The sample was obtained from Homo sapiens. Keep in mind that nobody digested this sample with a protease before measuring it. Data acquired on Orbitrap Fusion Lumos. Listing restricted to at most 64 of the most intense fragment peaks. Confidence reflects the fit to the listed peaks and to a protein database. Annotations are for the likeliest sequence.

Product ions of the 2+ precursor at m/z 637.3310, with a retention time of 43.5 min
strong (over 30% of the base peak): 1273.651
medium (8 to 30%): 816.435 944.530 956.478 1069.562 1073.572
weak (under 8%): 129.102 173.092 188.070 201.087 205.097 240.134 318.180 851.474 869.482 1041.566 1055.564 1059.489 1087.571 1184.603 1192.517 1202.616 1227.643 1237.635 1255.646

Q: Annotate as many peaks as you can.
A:
205.097 y1
318.180 y2
816.435 y7
944.530 y8
1073.572 y9
1202.616 y10
201.087 b2
956.478 b9
1069.562 b10
1055.564 y9-H2O
1184.603 y10-H2O
173.092 a2
1041.566 a10
1273.651 precursor

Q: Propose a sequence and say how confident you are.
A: AEEKGRLGDLW
Assignment confidence: 0.99
Lower-ranked matches: none in contention